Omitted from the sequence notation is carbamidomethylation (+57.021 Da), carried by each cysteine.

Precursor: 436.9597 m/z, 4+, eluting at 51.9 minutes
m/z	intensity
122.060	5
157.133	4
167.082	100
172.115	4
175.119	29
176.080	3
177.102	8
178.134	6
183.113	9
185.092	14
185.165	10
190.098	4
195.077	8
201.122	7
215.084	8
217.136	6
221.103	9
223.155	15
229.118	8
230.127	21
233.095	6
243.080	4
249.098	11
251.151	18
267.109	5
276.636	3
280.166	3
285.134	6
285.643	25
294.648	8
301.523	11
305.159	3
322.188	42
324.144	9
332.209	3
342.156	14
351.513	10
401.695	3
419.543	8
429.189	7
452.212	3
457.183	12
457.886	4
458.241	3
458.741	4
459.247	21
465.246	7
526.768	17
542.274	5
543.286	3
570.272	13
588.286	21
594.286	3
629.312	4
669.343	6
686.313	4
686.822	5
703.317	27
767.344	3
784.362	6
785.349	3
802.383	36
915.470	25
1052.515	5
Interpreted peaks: 175.12 y1, 322.19 y2, 459.25 y3, 230.13 y3²⁺, 588.29 y4, 294.65 y4²⁺, 703.32 y5, 802.38 y6, 401.70 y6²⁺, 915.47 y7, 458.24 y7²⁺, 526.77 y8²⁺, 351.51 y8³⁺, 419.54 y10³⁺, 457.89 y11³⁺, 305.16 y2-NH3, 570.27 y4-H2O, 285.64 y4-H2O²⁺, 243.08 b2-H2O, 233.10 a2, 201.12 int. LD-CO, 223.16 int. HL-CO, 229.12 int. LD, 249.10 int. EH-H2O, 251.15 int. HL, 267.11 int. EH, 285.13 int. FH, 342.16 int. GFH, 457.18 int. DGFH, 465.25 int. HLVD, 458.74 y7²⁺ M+1
Suggested sequence: EMLDGFHLVDEHFR (99%)
Mods: none; Monoisotopic mass: 1743.8039 Da; Precursor error: +3.3 ppm; Matched intensity: 60%; Cleavages seen: 10 of 13; Protein match: Glucose-6-phosphate isomerase (pgi, A0ABY6IHD2); Species: Streptomyces peucetius; Measured neutral mass: 1743.810 Da

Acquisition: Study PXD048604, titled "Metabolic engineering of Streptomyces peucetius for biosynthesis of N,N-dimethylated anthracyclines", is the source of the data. The sample was obtained from Streptomyces peucetius subsp. caesius. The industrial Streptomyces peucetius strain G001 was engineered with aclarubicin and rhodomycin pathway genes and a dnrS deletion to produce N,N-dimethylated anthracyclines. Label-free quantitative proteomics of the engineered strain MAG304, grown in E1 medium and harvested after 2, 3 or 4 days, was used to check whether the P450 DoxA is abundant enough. The digest was prepared with trypsin. How were the spectra acquired? On Q Exactive HF, using HCD.